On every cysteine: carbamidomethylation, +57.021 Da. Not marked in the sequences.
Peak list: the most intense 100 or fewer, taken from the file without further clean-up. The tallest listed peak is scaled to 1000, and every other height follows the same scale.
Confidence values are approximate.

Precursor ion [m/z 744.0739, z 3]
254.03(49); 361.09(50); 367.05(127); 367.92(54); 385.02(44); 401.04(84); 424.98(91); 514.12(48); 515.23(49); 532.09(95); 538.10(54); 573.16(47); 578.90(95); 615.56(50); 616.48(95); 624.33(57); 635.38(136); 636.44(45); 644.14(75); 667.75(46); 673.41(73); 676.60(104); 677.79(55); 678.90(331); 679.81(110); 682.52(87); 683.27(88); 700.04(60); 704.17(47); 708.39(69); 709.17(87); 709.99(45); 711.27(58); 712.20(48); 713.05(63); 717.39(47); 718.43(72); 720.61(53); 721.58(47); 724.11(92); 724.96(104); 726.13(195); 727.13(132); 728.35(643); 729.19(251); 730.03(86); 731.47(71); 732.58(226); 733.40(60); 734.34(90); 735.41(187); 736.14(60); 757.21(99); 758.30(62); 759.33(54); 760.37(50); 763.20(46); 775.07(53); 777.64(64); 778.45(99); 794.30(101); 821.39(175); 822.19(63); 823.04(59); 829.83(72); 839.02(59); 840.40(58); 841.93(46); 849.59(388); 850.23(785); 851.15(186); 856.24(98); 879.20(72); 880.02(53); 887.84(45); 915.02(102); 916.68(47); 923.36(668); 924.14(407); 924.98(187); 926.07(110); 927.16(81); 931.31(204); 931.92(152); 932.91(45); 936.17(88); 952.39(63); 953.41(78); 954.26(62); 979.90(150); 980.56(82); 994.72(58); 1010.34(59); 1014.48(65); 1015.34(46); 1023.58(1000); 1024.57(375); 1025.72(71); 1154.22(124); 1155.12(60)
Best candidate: AISLFGSVVSLNDAIEDPVKR (near certain, 99%)
Elemental formula: C99H164N26O32; Cleavages seen: 9 of 20; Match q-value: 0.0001; Precursor neutral mass: 2229.200 Da
Assignments:
y10²⁺ 578.90
y11²⁺ 635.38
y12²⁺ 678.90
y13²⁺ 728.35
b15-H2O²⁺ 735.41
y15²⁺ 821.39
y16²⁺ 850.23
y17²⁺ 923.36
y18²⁺ 979.90
y19²⁺ 1023.58

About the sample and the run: Protease for the digest: trypsin. Fragmentation method: CID. Fragment masses are of low resolution, good to about 0.5 m/z.